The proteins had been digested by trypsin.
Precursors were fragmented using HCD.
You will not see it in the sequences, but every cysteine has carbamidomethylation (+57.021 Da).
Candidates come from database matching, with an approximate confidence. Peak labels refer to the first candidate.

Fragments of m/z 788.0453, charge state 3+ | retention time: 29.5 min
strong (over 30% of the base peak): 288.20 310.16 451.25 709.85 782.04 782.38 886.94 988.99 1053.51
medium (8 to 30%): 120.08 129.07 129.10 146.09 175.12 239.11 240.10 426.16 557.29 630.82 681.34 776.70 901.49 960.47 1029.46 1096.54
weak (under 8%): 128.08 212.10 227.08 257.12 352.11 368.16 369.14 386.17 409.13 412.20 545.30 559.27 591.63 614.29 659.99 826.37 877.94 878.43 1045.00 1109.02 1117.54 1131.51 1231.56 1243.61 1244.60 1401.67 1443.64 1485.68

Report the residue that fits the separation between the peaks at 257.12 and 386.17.
Difference 129.05, in line with glutamate (E) (residue mass 129.04).

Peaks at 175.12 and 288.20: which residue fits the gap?
Between the peaks lies a gap of 113.08, matching leucine or isoleucine (L/I), for which the residue mass is 113.08.

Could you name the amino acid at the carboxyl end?
R, arginine.

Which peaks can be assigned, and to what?
175.12 -> y1, 288.20 -> y2, 545.30 -> y4, 901.49 -> y7, 451.25 -> y7++, 557.29 -> y9++, 630.82 -> y10++, 681.34 -> y11++, 709.85 -> y12++, 886.94 -> y13++, 960.47 -> y14++, 988.99 -> y15++, 1053.51 -> y16++, 1117.54 -> y17++, 257.12 -> b2, 386.17 -> b3, 1096.54 -> y9-NH3, 1243.61 -> y10-NH3, 1401.67 -> y12-NH3, 877.94 -> y13-H2O++, 878.43 -> y13-NH3++, 1045.00 -> y16-NH3++, 1109.02 -> y17-NH3++, 239.11 -> b2-H2O, 240.10 -> b2-NH3, 368.16 -> b3-H2O, 369.14 -> b3-NH3, 426.16 -> b4-NH3, 1231.56 -> b9-H2O, 1443.64 -> b11-H2O, 782.04 -> precursor-H2O+++, 782.38 -> precursor-NH3+++, 412.20 -> int(K(+226.08)G), 559.27 -> int(GFK(+226.08)), 120.08 -> immonium F

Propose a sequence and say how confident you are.
QQEGFK(+226.08)GTFPDAREQEIR (prob. 0.90)

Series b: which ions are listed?
b2 and b3.

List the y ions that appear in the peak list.
y1, y2, y4, y7, y9, y10, y11, y12, y13, y14, y15, y16 and y17.